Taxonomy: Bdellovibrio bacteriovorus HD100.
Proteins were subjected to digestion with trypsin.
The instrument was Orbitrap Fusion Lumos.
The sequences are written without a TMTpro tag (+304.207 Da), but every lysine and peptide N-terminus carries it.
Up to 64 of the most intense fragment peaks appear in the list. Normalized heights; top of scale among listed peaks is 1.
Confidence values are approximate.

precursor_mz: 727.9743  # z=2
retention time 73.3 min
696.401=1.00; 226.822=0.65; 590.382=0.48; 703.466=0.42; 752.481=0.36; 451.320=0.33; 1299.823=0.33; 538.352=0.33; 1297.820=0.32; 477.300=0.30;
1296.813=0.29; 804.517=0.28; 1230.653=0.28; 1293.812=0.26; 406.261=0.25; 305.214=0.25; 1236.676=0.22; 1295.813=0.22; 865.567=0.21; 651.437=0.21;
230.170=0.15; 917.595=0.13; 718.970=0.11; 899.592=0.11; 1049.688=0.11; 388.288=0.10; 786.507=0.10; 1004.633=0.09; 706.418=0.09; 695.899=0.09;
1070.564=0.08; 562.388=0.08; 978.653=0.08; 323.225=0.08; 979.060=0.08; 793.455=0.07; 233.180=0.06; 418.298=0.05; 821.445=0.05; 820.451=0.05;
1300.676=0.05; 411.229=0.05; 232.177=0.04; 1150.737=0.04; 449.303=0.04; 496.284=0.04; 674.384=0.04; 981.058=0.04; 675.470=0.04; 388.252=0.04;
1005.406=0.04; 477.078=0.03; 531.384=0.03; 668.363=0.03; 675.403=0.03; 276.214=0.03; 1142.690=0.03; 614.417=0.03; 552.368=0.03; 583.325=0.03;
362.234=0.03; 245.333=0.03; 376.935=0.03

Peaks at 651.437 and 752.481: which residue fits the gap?
The two peaks differ by 101.044; this matches threonine (T), residue mass 101.048.

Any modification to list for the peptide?
Negative.

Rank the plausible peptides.
TALLTLSK
Reliability: 99%
Competing matches: nothing close

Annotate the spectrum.
m/z 451.320: y1
m/z 538.352: y2
m/z 651.437: y3
m/z 752.481: y4
m/z 865.567: y5
m/z 978.653: y6
m/z 1049.688: y7
m/z 406.261: b1
m/z 477.300: b2
m/z 590.382: b3
m/z 703.466: b4
m/z 804.517: b5
m/z 917.595: b6
m/z 1004.633: b7
m/z 786.507: b5-18
m/z 899.592: b6-18
m/z 449.303: a2
m/z 562.388: a3
m/z 675.470: a4
m/z 718.970: precursor-18^2
m/z 305.214: tag ion

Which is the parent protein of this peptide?
Hydantoin utilization protein (hyuA, Q6MP10), residues 361 to 368.

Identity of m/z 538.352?
Identity of m/z 538.352: y2 - the last 2 residues (SK), charge 1+.